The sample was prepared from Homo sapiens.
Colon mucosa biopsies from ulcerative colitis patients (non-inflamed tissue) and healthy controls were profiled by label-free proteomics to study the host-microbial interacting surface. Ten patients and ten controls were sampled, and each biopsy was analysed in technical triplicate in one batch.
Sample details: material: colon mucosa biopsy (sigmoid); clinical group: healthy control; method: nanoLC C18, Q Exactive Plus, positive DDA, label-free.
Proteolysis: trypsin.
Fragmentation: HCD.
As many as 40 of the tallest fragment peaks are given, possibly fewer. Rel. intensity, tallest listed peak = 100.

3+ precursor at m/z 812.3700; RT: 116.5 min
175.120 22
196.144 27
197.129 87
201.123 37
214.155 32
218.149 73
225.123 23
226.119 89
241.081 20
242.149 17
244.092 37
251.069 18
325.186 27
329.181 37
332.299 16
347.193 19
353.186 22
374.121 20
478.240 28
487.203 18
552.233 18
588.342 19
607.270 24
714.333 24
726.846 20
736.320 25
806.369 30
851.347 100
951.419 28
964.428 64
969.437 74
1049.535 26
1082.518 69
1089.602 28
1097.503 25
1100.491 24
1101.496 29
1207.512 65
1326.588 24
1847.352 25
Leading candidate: QLEEERN(deam)SLQDQLDEEMEAK [leaning, 75%]; or QLEEERNSLQ(deam)DQLDEEMEAK [doubtful, 15%]
From protein: Myosin-11 (MYH11, P35749); Protein positions: 1340-1359; Neutral mass: 2434.088 Da
Marked peaks under the best match:
175.120 22 none
196.144 27 none
197.129 87 none
201.123 37 y2-NH3
214.155 32 a2
218.149 73 y2
225.123 23 b2-NH3
226.119 89 none
241.081 20 none
242.149 17 b2
244.092 37 internal QD
251.069 18 none
325.186 27 none
329.181 37 y3-H2O
332.299 16 none
347.193 19 y3
353.186 22 b3-H2O
374.121 20 internal DEE
478.240 28 y4
487.203 18 internal LDEE
552.233 18 none
588.342 19 none
607.270 24 y5
714.333 24 none
726.846 20 none
736.320 25 y6
806.369 30 p-H2O+++
851.347 100 y7
951.419 28 none
964.428 64 y8
969.437 74 b8-H2O
1049.535 26 none
1082.518 69 b9-H2O
1089.602 28 none
1097.503 25 none
1100.491 24 b18-H2O++
1101.496 29 none
1207.512 65 y10
1326.588 24 b11-NH3
1847.352 25 none